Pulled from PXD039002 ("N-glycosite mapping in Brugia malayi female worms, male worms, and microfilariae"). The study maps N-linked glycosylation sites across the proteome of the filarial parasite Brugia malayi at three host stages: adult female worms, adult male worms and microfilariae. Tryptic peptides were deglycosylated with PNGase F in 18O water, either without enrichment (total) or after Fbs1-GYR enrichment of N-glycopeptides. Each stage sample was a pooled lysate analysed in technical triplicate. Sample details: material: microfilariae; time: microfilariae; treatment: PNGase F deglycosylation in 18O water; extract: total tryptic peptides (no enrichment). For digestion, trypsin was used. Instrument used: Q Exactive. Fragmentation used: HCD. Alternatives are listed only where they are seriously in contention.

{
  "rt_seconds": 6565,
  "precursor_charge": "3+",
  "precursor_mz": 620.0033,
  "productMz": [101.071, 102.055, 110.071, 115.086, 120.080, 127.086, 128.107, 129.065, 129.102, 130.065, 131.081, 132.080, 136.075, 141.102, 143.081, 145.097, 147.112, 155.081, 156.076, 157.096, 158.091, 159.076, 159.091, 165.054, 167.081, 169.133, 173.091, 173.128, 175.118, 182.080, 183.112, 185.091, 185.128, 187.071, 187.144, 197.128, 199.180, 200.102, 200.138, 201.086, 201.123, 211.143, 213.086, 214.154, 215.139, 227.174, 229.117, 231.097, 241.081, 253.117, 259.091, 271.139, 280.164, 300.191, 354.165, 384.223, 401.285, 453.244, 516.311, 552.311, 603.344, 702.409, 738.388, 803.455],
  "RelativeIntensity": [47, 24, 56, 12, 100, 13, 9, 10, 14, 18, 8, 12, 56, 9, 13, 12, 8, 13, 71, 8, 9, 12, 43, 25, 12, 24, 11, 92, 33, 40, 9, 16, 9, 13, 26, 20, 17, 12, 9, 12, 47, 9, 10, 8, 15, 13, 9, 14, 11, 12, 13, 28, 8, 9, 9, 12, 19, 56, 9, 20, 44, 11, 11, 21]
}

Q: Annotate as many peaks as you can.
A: y1+ +R (175.118); y3+ +LL (401.285); y4+ +D (516.311); y5+ +S (603.344); y6+ +V (702.409); y7+ +T (803.455); b2+ +AA (143.081); b3+ +Q (271.139); b4+ +I (384.223); y1-NH3+ (158.091); a2+ (115.086); imm Q (101.071); imm E (102.055)

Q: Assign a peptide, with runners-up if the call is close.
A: AAQILATGEAETVSDLLR - 99%

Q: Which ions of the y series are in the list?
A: y1, y3, y4, y5, y6 and y7.

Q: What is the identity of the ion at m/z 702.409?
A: The peak at m/z 702.409 is y6+: the last 6 residues (VSDLLR), charge 1+.

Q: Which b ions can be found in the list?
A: b2, b3 and b4.

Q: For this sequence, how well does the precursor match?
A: The theoretical m/z is 620.0021, which gives an error of +2.0 ppm.